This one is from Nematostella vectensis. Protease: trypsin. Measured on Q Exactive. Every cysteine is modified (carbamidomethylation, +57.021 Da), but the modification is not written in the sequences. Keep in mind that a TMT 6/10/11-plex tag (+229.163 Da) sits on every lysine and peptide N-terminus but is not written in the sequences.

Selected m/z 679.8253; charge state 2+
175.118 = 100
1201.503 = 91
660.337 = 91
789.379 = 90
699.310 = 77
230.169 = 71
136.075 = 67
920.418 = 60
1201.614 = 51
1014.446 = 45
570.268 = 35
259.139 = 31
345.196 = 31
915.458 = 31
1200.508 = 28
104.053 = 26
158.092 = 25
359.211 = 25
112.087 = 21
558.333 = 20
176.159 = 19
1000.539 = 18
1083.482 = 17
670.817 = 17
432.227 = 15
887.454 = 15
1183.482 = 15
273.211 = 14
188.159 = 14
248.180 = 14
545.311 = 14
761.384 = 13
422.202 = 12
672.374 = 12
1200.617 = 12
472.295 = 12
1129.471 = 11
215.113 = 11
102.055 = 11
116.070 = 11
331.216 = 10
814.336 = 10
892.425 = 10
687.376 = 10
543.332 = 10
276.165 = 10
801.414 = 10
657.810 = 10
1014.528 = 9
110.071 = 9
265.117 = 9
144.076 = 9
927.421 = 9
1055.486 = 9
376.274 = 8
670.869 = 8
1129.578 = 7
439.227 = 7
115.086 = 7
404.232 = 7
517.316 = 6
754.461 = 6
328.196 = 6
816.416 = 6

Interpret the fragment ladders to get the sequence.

The uncharged mass of the precursor at m/z 679.8253 (2+) is 1357.636 Da.

Series: y; read from: C-terminus; start: water plus a proton (19.018):
y1 175.118: +156.100 = R
y2 276.165: +101.047 = T
y3 439.227: +163.062 = Y
y4 570.268: +131.041 = M
y5 699.310: +129.042 = E
y6 814.336: +115.026 = D
y7 927.421: +113.085 = L/I
y8 1014.446: +87.025 = S
Beyond the last y ion, up to the whole peptide (MH+): 344.20 = D with the terminal +229.16

From a start of one proton (1.007), the b ions read from the N-terminal end:
b1 345.196: +344.189 = D with the terminal +229.16
b2 432.227: +87.031 = S
b3 545.311: +113.084 = L/I
b4 660.337: +115.026 = D
b5 789.379: +129.042 = E
b6 920.418: +131.039 = M
b7 1083.482: +163.064 = Y
The gap from the last b ion to the whole peptide (MH+, less water) is 257.15, which corresponds to possibly R + T

The match is DSLDEMYTR (calculated mass 1357.639 Da). Note that the steps do not separate L from I.

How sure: 0.99
Annotation: 102.055 (imm E); 104.053 (imm M); 112.087 (imm R-NH3); 136.075 (imm Y); 158.092 (y(1)-NH3); 175.118 (y(1)); 230.169 (tag ion); 259.139 (y(2)-NH3); 265.117 (int YT); 276.165 (y(2)); 345.196 (b(1)); 404.232 (a(2)); 422.202 (y(3)-NH3); 432.227 (b(2)); 439.227 (y(3)); 517.316 (a(3)); 545.311 (b(3)); 570.268 (y(4)); 660.337 (b(4)); 670.817 (precursor-H2O 2+); 699.310 (y(5)); 761.384 (a(5)); 789.379 (b(5)); 814.336 (y(6)); 892.425 (a(6)); 920.418 (b(6)); 927.421 (y(7)); 1014.446 (y(8)); 1055.486 (a(7)); 1083.482 (b(7))